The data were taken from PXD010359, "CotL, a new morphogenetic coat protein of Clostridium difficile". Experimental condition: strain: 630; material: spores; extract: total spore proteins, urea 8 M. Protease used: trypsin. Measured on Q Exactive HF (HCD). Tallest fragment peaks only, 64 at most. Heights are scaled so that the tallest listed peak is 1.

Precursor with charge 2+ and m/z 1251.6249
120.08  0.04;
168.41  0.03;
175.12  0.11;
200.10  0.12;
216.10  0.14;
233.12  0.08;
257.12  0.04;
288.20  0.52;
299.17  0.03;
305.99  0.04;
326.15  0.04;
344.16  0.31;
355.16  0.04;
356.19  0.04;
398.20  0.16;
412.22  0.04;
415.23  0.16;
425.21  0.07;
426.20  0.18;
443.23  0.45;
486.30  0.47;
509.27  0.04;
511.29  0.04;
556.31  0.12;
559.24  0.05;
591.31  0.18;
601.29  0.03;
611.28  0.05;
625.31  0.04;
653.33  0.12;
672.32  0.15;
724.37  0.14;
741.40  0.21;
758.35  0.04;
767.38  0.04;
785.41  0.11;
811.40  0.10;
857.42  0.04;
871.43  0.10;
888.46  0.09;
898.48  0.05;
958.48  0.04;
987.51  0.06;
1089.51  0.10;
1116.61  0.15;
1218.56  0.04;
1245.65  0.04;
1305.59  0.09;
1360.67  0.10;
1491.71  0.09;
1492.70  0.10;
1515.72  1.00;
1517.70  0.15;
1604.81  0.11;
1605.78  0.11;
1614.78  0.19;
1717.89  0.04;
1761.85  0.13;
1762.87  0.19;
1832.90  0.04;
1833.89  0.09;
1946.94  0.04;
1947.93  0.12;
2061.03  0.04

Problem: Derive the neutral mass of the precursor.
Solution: (m/z − 1.00728) × 2 = 2501.235 Da.

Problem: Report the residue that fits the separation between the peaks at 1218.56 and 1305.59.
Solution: The spacing of 87.03 matches serine (S), whose residue mass is 87.03.

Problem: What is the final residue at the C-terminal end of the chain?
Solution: R (arginine).

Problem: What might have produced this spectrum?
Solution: SGAQVINAFVPLSEMFGYSTDLR
Estimated probability: 0.99
Also possible: none in contention

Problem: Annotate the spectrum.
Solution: 120.08 -> Imm-F, 175.12 -> y1, 200.10 -> internal AQ, 216.10 -> b3, 288.20 -> y2, 299.17 -> internal AQV, 326.15 -> b4-H2O, 344.16 -> b4, 356.19 -> internal GAQV, 415.23 -> a5, 425.21 -> b5-H2O, 426.20 -> b5-NH3, 443.23 -> b5, 556.31 -> b6, 591.31 -> y5, 653.33 -> b7-NH3, 724.37 -> b8-NH3, 741.40 -> b8, 758.35 -> y13²⁺, 811.40 -> y7, 871.43 -> b9-NH3, 888.46 -> b9, 958.48 -> y8, 987.51 -> b10, 1089.51 -> y9, 1218.56 -> y10, 1305.59 -> y11, 1515.72 -> y13, 1614.78 -> y14, 1761.85 -> y15, 1762.87 -> y15 M+1, 1832.90 -> y16, 1833.89 -> y16 M+1, 1946.94 -> y17

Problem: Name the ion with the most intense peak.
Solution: At m/z 1515.72 the ion is y13, which denotes the last 13 residues (PLSEMFGYSTDLR), charge 1+.